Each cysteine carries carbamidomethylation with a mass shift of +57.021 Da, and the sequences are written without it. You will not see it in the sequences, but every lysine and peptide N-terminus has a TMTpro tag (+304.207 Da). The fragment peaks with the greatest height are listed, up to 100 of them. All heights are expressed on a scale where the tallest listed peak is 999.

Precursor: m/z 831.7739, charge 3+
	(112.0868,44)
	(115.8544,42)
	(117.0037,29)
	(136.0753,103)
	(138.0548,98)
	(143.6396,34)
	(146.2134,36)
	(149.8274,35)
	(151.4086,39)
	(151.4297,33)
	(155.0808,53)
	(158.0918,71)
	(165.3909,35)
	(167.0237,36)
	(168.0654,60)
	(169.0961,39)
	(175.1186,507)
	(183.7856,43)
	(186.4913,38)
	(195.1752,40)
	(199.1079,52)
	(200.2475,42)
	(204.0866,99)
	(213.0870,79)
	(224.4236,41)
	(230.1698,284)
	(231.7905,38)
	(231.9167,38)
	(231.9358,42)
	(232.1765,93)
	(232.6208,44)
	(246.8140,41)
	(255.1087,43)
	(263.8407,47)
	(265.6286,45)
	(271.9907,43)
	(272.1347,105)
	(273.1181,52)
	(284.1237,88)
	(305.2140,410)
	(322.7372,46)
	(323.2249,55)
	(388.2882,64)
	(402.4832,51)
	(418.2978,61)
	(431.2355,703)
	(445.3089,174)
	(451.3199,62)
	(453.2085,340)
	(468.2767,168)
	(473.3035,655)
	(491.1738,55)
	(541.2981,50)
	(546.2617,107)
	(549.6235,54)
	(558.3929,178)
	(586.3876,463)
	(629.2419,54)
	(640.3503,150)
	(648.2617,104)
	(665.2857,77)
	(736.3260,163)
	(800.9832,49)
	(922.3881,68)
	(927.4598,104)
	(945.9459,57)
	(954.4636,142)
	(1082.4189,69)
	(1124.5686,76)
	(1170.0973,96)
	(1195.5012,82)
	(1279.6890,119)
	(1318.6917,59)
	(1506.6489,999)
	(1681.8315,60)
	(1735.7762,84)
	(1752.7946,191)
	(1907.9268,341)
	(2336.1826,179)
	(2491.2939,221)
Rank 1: PALPEGTEDTAKEDAANR
ID confidence: probable
Modifications: only the fixed ones
Molecular formula: C93[13C]14H175N25[15N]4O38
Error: -0.2 ppm
Explained intensity: 44%
Cleavages seen: 7 of 17
Protein: Gelsolin (Gsn, P13020)
Position in protein: 276-293
Protein's organism: Mus musculus
Stretches of unproven order: P1-A2, P4-E5, G6-D9, T10-E13, A15-N17
Ions assigned: 112.09 is imm(R-NH3) | 158.09 is y1-NH3 | 175.12 is y1 | 272.13 is y2-NH3 | 284.12 is int PEG | 305.21 is tag ion | 431.24 is y4 | 445.31 is a2 | 473.30 is b2 | 546.26 is y5 | 558.39 is a3 | 586.39 is b3 | 629.24 is int PEGTED | 640.35 is y9^2 | 945.95 is y15-NH3^2 | 954.46 is y15^2 | 1279.69 is y9 | 1681.83 is y13 | 1907.93 is y15

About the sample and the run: The biological material was derived from Mus musculus. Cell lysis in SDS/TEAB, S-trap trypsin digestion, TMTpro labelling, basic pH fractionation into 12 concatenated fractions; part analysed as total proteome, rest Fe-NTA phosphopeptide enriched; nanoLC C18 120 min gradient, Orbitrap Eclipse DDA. Conditions of this sample: material: chondrocytes; extract: total protein (unenriched); fraction: 05. Protein digestion was performed with trypsin.